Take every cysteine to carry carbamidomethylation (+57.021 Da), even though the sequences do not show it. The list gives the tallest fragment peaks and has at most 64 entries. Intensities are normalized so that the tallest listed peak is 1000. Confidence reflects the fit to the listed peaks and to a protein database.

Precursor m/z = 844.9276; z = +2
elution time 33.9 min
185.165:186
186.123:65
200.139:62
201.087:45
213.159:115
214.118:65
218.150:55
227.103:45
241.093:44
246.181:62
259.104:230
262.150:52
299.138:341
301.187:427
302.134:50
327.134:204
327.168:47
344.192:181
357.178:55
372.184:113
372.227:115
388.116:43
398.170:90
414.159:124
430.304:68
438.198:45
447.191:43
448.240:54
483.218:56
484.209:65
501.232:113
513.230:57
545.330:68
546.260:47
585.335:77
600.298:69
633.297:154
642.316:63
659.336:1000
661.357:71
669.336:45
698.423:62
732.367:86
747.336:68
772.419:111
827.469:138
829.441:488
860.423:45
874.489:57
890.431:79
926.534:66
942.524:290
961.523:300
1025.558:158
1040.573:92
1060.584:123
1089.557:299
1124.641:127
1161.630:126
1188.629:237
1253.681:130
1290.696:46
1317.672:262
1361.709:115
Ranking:
1. GSNIEVM(ox)LGLPNSDVK - very strong
PTMs: oxidation on M7
Molecular formula: C71H121N19O26S
Theoretical neutral mass: 1687.8451 Da
Bond coverage: 10 of 15
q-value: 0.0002
Residues the ladder does not order: G1-N3, P11-N12, S13-D14, V15-K16
Peak identities:
185.165:186 [unassigned]
186.123:65 [unassigned]
200.139:62 [unassigned]
201.087:45 [unassigned]
213.159:115 [unassigned]
214.118:65 [unassigned]
218.150:55 [unassigned]
227.103:45 [unassigned]
241.093:44 [b3-H2O]
246.181:62 [y2]
259.104:230 [b3]
262.150:52 [unassigned]
299.138:341 [unassigned]
301.187:427 [unassigned]
302.134:50 [internal SDV]
327.134:204 [unassigned]
327.168:47 [unassigned]
344.192:181 [a4]
357.178:55 [internal NIE]
372.184:113 [b4]
372.227:115 [unassigned]
388.116:43 [unassigned]
398.170:90 [unassigned]
414.159:124 [internal PNSD]
430.304:68 [unassigned]
438.198:45 [unassigned]
447.191:43 [unassigned]
448.240:54 [y4]
483.218:56 [b5-H2O]
484.209:65 [b5-NH3]
501.232:113 [b5]
513.230:57 [internal PNSDV]
545.330:68 [unassigned]
546.260:47 [unassigned]
585.335:77 [unassigned]
600.298:69 [b6]
633.297:154 [unassigned]
642.316:63 [y6-NH3]
659.336:1000 [y6]
661.357:71 [unassigned]
669.336:45 [unassigned]
698.423:62 [unassigned]
732.367:86 [unassigned]
747.336:68 [b7]
772.419:111 [y7]
827.469:138 [unassigned]
829.441:488 [y8]
860.423:45 [b8]
874.489:57 [unassigned]
890.431:79 [unassigned]
926.534:66 [unassigned]
942.524:290 [y9]
961.523:300 [unassigned]
1025.558:158 [y10-CH4SO]
1040.573:92 [unassigned]
1060.584:123 [unassigned]
1089.557:299 [y10]
1124.641:127 [unassigned]
1161.630:126 [unassigned]
1188.629:237 [y11]
1253.681:130 [y12-CH4SO]
1290.696:46 [unassigned]
1317.672:262 [y12]
1361.709:115 [unassigned]

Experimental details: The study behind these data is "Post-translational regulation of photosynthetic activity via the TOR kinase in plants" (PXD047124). The sample originates from Nicotiana benthamiana. The study asks how TOR kinase regulates the chloroplast ppGpp synthase RSH3. Proteomic runs in Nicotiana benthamiana leaves test proximity labelling of proteins by TurboID-LST8 against a TurboID-YFP control (with or without co-expressed RSH3-GFP, 30 min or 2 h biotin). They also map phosphosites on immunoprecipitated RSH3 N-terminal region-GFP after TOR inhibition with AZD-8055 or a mock control. Sample conditions: material: leaf; treatment: biotin labelling; time: 30 min; extract: streptavidin enrichment of biotinylated proteins. Peptides were generated by digestion with trypsin. Setup: Q Exactive, HCD.